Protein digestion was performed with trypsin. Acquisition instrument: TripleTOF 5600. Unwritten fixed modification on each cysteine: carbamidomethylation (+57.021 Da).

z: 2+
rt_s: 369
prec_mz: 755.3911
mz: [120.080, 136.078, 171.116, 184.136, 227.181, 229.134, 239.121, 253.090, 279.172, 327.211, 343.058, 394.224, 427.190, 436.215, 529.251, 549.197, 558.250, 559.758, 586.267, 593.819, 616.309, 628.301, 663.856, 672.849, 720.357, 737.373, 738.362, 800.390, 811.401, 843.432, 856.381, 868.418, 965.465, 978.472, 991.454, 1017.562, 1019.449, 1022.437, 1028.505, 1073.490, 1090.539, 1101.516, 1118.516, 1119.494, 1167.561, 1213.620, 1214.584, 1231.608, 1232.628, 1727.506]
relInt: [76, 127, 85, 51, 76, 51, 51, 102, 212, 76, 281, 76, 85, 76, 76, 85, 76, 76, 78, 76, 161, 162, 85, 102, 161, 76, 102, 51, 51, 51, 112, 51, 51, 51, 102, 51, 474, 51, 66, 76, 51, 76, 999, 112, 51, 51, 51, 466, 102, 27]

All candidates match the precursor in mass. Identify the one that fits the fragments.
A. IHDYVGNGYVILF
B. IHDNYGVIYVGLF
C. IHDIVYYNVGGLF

A

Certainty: 0.99
Annotation:
y2 279.17
b4 529.25
b5 628.30
b8 856.38
b9 1019.45
b10 1118.52
b10 2+ 559.76
b11 1231.61
b11 2+ 616.31
b12 2+ 672.85
b10-NH3 1101.52
b11-H2O 1213.62
b11-NH3 1214.58
b12-H2O 2+ 663.86
a9 991.45
internal HD 253.09
immonium F 120.08
immonium Y 136.08